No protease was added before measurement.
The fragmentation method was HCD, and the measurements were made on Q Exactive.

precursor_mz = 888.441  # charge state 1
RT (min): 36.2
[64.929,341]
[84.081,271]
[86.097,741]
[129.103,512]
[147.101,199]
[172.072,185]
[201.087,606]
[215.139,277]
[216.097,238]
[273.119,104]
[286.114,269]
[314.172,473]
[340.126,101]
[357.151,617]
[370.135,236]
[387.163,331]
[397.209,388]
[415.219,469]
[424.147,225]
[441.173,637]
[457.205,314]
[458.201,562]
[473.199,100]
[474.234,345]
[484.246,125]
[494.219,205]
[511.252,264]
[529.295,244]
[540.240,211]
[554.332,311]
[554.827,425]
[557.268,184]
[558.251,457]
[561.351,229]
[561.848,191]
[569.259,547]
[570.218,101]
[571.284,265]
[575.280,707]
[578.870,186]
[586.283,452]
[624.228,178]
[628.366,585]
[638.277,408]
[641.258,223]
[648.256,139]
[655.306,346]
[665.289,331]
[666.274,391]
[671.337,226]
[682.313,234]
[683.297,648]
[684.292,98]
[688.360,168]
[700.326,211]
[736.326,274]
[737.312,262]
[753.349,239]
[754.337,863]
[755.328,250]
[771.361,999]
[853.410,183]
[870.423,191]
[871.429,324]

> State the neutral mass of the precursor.
Using (m/z − 1.00728) × 1, the mass is 887.434 Da.

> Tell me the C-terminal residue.
The residue is valine (V).

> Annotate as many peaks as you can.
86.097 -> immonium L/I | 172.072 -> int NG | 201.087 -> b2+ | 215.139 -> int IT | 216.097 -> int TN | 273.119 -> int TNG | 286.114 -> int NGN | 314.172 -> b3+ | 357.151 -> int NGNA | 387.163 -> int TNGN | 397.209 -> b4-H2O+ | 415.219 -> b4+ | 457.205 -> y5-NH3+ | 474.234 -> y5+ | 511.252 -> b5-H2O+ | 557.268 -> y6-H2O+ | 558.251 -> y6-NH3+ | 569.259 -> b6-NH3+ | 575.280 -> y6+ | 586.283 -> b6+ | 671.337 -> y7-NH3+ | 682.313 -> b7-H2O+ | 683.297 -> b7-NH3+ | 688.360 -> y7+ | 700.326 -> b7+ | 753.349 -> b8-H2O+ | 754.337 -> b8-NH3+ | 771.361 -> b8+ | 870.423 -> p-H2O+

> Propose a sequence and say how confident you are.
- AEITNGNAV 99%